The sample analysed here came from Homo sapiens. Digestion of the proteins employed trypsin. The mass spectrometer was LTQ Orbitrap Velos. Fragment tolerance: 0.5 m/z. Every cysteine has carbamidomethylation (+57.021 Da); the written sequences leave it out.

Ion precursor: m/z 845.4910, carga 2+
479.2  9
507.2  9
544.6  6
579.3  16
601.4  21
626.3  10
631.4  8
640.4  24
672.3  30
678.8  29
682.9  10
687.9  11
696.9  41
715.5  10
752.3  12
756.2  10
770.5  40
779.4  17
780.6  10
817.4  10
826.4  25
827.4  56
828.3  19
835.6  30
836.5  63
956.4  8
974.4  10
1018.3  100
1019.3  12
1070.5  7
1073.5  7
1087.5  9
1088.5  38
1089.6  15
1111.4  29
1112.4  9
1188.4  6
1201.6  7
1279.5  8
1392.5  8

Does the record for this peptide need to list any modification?
Yes, a heavy SILAC label on R8 and a SILAC label on K14.

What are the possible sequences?
EMVELPLR(+6.02)HPALFK(+4.03) 99%

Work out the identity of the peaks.
y5 at 579.3 | y9 at 1088.5 | y9++ at 544.6 | y10 at 1201.6 | y10++ at 601.4 | y12++ at 715.5 | b8 at 974.4 | b9 at 1111.4 | b11 at 1279.5 | b11++ at 640.4 | b12 at 1392.5 | b12++ at 696.9 | b13++ at 770.5 | y9-H2O at 1070.5 | b8-H2O at 956.4 | b11-H2O++ at 631.4 | precursor-H2O++ at 836.5 | y9 13C at 1089.6 | b9 13C at 1112.4

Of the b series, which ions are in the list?
b8, b9, b11, b12 and b13.

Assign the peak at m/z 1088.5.
The ion y9 gives the peak at m/z 1088.5; it corresponds to the last 9 residues (PLRHPALFK), charge 1+.

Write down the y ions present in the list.
y5, y9, y10 and y12.